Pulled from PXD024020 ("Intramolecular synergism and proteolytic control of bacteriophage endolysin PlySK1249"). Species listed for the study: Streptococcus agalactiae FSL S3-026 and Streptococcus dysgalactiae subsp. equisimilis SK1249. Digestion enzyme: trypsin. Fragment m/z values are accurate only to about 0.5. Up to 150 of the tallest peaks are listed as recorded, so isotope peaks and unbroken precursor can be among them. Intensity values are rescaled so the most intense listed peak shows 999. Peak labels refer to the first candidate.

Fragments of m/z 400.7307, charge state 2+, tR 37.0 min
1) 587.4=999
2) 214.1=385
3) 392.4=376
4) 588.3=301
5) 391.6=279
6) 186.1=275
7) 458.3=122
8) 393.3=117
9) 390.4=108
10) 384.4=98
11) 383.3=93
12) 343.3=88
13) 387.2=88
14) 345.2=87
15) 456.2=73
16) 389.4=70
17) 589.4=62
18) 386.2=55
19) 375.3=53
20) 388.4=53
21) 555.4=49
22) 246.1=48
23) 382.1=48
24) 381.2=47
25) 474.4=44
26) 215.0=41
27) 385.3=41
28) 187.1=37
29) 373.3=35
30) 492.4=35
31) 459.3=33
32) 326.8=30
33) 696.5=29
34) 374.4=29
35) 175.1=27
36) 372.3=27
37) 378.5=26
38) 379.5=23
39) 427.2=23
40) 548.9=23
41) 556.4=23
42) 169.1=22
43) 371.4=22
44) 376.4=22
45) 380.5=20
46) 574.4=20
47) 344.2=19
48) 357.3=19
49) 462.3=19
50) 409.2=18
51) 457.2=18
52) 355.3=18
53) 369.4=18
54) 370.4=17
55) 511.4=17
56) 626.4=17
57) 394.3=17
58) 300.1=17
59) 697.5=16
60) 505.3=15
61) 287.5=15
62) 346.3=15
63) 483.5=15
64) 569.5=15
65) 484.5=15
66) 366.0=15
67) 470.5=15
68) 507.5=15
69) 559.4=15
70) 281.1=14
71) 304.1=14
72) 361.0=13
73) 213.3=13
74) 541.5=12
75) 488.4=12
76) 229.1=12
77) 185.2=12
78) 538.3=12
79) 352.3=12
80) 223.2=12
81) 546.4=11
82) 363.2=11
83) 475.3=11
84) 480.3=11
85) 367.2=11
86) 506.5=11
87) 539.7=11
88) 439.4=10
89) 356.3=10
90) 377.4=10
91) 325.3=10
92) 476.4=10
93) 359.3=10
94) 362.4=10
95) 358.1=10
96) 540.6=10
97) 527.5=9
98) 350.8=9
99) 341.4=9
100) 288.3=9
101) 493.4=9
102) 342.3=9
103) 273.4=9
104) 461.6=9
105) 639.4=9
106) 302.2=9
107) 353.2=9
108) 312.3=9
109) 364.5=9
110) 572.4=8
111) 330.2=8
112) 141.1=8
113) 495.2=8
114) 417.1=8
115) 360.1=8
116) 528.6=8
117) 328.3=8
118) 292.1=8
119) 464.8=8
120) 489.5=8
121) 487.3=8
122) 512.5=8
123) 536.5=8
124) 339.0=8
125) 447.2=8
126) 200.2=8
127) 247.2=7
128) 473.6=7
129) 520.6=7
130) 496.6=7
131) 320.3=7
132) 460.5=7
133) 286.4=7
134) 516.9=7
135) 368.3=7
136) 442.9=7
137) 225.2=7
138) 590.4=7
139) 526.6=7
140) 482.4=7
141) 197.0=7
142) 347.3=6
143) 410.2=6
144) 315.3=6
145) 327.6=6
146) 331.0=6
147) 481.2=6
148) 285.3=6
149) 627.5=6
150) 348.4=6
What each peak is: 175.1: y1+, 246.1: y2+, 345.2: y3+, 458.3: y4+, 587.4: y5+, 214.1: b2+, 343.3: b3+, 456.2: b4+, 555.4: b5+, 186.1: a2+, 391.6: p-H2O++, 457.2: b4+ isotope, 459.3: y4+ isotope, 556.4: b5+ isotope, 588.3: y5+ isotope
Proposed peptide: NVELVAR (prob. 0.90)
Chemical formula: C34H61N11O11; Backbone bonds with an ion: 5 of 6; Taxon: Streptococcus agalactiae